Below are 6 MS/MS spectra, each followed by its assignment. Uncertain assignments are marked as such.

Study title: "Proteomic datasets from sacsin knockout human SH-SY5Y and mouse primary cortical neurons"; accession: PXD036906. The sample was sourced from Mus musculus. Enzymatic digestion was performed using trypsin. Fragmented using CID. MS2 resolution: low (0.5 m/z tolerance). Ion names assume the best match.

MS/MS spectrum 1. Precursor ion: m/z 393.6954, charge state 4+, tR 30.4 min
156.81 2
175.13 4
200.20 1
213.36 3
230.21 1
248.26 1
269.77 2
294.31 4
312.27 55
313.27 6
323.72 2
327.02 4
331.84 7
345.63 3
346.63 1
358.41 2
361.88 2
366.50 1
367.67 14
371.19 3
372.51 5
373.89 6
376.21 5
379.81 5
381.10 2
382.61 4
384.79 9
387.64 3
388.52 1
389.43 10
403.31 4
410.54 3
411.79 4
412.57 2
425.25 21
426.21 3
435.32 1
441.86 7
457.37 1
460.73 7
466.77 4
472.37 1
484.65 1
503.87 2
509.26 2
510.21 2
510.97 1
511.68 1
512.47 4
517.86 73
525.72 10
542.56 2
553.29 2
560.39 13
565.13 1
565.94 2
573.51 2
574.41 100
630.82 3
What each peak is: y1 +R = 175.13, y2 +H = 312.27, y3 +I = 425.25, y7++ = 441.86, b6++ = 517.86, b7++ +I = 574.41, b8++ +I = 630.82, parent-H2O++++ = 389.43, y3 13C = 426.21
Rank 1: (+229.16)-YC(+57.02)HDN(+0.98)NIIHR [favoured]; or (+229.16)-YC(+57.02)HDNN(+0.98)IIHR [outside chance]
The fragments leave the site open.
Protein match: Peripheral plasma membrane protein CASK (Cask, O70589)
Measured neutral mass: 1570.752 Da

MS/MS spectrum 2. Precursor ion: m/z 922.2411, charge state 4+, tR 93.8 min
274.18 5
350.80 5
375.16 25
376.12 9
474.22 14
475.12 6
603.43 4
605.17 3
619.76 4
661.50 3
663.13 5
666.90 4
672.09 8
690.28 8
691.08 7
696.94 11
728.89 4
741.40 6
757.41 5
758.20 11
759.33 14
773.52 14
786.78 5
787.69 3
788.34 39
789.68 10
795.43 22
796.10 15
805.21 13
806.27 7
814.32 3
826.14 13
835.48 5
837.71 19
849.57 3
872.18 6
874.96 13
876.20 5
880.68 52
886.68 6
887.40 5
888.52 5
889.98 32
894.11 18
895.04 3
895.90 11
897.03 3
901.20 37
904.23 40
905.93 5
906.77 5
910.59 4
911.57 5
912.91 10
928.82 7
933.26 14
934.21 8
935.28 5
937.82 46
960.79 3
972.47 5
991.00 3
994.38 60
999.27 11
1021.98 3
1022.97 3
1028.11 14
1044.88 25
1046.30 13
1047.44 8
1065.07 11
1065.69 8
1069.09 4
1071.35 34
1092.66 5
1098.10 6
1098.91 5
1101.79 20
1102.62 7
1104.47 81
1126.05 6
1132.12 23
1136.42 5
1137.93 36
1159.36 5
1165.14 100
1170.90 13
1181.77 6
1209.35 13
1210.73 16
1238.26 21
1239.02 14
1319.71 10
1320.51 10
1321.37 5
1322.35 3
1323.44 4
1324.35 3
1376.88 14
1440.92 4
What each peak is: y2 +VR = 274.18, y3 +T = 375.16, y4 +V = 474.22, y5 +E = 603.43, y6 +S = 690.28, y7 +D = 805.21, y8 +Q = 933.26, y9 +L = 1046.30, y14++ = 849.57, y15++ +L = 905.93, b9++ = 773.52, b10++ +Q = 837.71, b12++ +SL = 937.82, b13++ +L = 994.38, b14++ +T = 1044.88, b15++ +N = 1101.79, b16++ +C(+57.02) = 1181.77, b17++ +I = 1238.26, b18++ +Y = 1319.71, y3 13C = 376.12, y7 13C = 806.27, y8 13C = 934.21, y9 13C = 1047.44
Rank 1: (+229.16)-LK(+229.16)PENYENVQSLLTNC(+57.02)IYLQDSEVTVR via the M+2 peak [secure]
Molecular formula: C156[13C]8H265N39[15N]2O52S
Protein match: Metallophosphoesterase domain-containing protein 1 (Mpped1, Q91ZG2)
Measured neutral mass: 3684.935 Da (M+2 peak)
Order not fixed by the main ion series: L1-V9, S11-L12, V26-R27

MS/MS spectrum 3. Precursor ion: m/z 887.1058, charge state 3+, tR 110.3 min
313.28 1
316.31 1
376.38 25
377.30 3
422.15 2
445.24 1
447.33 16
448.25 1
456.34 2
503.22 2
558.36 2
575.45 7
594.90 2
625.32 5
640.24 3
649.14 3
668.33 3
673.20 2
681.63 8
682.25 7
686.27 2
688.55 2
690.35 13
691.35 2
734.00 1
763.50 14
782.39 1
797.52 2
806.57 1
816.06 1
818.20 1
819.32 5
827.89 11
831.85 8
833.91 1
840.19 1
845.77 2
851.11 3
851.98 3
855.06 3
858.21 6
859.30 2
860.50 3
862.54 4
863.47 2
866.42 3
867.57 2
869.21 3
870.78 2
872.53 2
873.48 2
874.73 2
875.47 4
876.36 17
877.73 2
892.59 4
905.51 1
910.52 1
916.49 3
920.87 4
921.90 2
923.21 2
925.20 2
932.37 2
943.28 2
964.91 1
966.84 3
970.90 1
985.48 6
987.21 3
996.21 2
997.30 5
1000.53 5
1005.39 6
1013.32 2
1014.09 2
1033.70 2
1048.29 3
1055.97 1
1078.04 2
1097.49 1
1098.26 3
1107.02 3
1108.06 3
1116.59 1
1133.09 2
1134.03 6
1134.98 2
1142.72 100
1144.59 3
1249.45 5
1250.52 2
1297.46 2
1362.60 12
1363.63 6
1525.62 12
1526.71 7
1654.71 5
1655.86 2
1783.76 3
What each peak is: y1 +K(+229.16) = 376.38, y2 +A = 447.33, y4 +DQ = 690.35, y5 +E = 819.32, y6 +G = 876.36, y7 +E = 1005.39, y7++ = 503.22, y9++ +YE = 649.14, y12++ +DW(+31.99)L = 872.53, b4 = 686.27, b6 +TE = 916.49, b8 +DW(+31.99) = 1249.45, b9 +L = 1362.60, b10 +Y = 1525.62, b10++ = 763.50, b11 +E = 1654.71, b11++ = 827.89, b12 +E = 1783.76, b13++ +G = 920.87, b14++ +E = 985.48, b16++ +DQ = 1107.02, b17++ +A = 1142.72, y9-H2O++ = 640.24, b4-H2O = 668.33, y1 13C = 377.30, y2 13C = 448.25, y4 13C = 691.35, b8 13C = 1250.52, b9 13C = 1363.63, b10 13C = 1526.71, b11 13C = 1655.86
Rank 1: (+229.16)-LLTETEDW(+31.99)LYEEGEDQAK(+229.16) [probable]
Molecular formula: C111[13C]8H181N23[15N]2O43
Error: +0.1 ppm
Protein match: Heat shock protein 105 kDa (Hsph1, Q61699)
Measured neutral mass: 2658.296 Da
Order not fixed by the main ion series: L1-E4, T5-E6, D7-W8, D15-Q16

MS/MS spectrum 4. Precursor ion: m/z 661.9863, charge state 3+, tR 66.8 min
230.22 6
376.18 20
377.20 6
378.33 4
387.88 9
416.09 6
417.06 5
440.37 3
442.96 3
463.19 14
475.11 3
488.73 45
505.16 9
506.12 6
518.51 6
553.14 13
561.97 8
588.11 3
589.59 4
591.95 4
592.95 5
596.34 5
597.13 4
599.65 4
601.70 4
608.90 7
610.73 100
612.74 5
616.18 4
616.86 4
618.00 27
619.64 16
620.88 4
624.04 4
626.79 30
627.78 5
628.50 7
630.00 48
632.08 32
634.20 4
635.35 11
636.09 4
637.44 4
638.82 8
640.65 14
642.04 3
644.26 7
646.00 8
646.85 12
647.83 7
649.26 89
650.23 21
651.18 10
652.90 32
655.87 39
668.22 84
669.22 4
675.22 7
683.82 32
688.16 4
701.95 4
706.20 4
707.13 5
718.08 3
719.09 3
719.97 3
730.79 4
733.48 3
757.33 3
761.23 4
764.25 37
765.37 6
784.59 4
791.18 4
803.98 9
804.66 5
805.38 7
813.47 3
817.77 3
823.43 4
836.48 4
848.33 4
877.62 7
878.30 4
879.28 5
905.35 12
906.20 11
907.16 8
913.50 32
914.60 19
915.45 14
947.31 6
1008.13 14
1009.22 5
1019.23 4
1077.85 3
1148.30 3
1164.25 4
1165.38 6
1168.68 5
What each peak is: y1 +K(+229.16) = 376.18, y2 +S = 463.19, y3 +W = 649.26, y4 +D = 764.25, y5 +D = 879.28, y6++ +E = 505.16, y9++ +RSD = 683.82, b1 +(+229.16)-W = 416.09, b4++ +SDR = 387.88, b6++ +SD = 488.73, b8++ +ED = 610.73, b9++ +D = 668.22, b10++ +W = 761.23, b7++ or y7-H2O++ = 553.14, parent-H2O+++ = 655.87, y1 13C = 377.20, y3 13C = 650.23, y4 13C = 765.37
Rank 1: (+229.16)-WSDRSDEDDWSK(+229.16) [secure]
Molecular formula: C80[13C]8H128N20[15N]2O30
Error: -0.3 ppm
Protein match: ATP-dependent RNA helicase DDX3Y (Ddx3y, Q62095)
Measured neutral mass: 1982.937 Da
Order not fixed by the main ion series: S2-D3, S5-D6

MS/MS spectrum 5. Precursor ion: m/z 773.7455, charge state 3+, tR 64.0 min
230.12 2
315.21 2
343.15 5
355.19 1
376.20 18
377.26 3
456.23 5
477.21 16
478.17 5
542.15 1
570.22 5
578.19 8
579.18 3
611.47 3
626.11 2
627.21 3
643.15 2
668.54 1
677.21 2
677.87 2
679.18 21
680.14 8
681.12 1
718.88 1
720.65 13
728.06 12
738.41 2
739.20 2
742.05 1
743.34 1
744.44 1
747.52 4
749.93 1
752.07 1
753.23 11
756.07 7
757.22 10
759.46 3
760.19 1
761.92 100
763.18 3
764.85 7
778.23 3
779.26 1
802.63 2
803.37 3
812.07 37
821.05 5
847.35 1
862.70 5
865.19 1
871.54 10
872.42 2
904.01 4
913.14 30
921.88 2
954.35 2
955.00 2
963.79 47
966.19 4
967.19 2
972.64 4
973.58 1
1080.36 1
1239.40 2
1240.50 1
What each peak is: y1 +K(+229.16) = 376.20, y2 +T = 477.21, y3 +T = 578.19, y4 +T = 679.18, y5 +V = 778.23, b7 = 626.11, b16++ = 728.06, b18++ +SV = 821.05, b19++ +T = 871.54, b21++ +TT = 972.64, b18-H2O++ = 812.07, b20-H2O++ = 913.14, b21-H2O++ = 963.79, y1 13C = 377.26, y2 13C = 478.17, y3 13C = 579.18, y4 13C = 680.14, y5 13C = 779.26
Rank 1: APVSPSSPSGVSSVNTSVTTTK(+229.16) [probable]
Molecular formula: C95[13C]4H168N25[15N]O37
Error: -0.9 ppm
Protein match: Golgin subfamily A member 5 (Golga5, Q9QYE6)
Measured neutral mass: 2318.215 Da
Order not fixed by the main ion series: A1-S7, P8-T16

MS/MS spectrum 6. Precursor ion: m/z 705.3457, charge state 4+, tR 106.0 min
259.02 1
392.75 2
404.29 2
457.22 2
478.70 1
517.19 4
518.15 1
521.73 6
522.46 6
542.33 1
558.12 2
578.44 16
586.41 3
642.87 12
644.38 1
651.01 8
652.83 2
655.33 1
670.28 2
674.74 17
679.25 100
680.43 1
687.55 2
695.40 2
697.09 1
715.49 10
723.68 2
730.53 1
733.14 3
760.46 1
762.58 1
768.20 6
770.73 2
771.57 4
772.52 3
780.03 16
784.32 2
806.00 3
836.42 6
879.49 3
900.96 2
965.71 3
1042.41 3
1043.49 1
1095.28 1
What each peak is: y4 = 517.19, b5 = 784.32, b7 +EE = 1042.41, b8++ +L = 578.44, b9++ +E = 642.87, b13++ = 879.49, y4 13C = 518.15, b7 13C = 1043.49
Rank 1: (+229.16)-IAQLEEELEEEQSNM(+57.02)ELLNDR [outside chance]
Measured neutral mass: 2817.354 Da